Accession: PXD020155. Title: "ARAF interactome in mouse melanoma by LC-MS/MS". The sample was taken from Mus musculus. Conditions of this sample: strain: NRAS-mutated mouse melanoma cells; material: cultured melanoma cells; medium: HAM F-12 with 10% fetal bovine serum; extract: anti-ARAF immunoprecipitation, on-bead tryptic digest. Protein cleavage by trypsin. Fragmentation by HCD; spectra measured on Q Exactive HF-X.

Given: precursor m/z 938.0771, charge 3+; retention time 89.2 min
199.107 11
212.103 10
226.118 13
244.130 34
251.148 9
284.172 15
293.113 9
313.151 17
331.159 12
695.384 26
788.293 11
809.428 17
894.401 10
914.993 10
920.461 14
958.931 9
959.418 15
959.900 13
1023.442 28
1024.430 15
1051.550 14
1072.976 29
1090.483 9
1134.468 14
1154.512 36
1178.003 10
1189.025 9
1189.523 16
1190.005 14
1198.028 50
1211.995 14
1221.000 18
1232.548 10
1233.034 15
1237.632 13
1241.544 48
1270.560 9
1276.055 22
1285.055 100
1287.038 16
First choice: SGVSSSYVEEMYFAWLENPQSVHK and a calcium ion in place of two protons (+37.947 Da), position not fixed by the fragments [0.90]
From protein: 2-oxoglutarate dehydrogenase-like, mitochondrial (Ogdhl, E9Q7L0)
Protein positions: 45-68
Observed mass: 2811.209 Da
Fragment assignments:
199.107 11 unknown
212.103 10 int. NP
226.118 13 b3-H2O+
244.130 34 b3+
251.148 9 unknown
284.172 15 y2+
293.113 9 unknown
313.151 17 b4-H2O+
331.159 12 b4+
695.384 26 y6+
788.293 11 unknown
809.428 17 y7+
894.401 10 unknown
914.993 10 unknown
920.461 14 y8-H2O+
958.931 9 unknown
959.418 15 unknown
959.900 13 unknown
1023.442 28 y16++
1024.430 15 unknown
1051.550 14 y9+
1072.976 29 y17++
1090.483 9 unknown
1134.468 14 unknown
1154.512 36 y18++
1178.003 10 unknown
1189.025 9 y19-H2O++
1189.523 16 y19-H2O++ iso1
1190.005 14 unknown
1198.028 50 y19++
1211.995 14 unknown
1221.000 18 unknown
1232.548 10 unknown
1233.034 15 y20-NH3++
1237.632 13 y10+
1241.544 48 y20++
1270.560 9 unknown
1276.055 22 y21-H2O++
1285.055 100 y21++
1287.038 16 unknown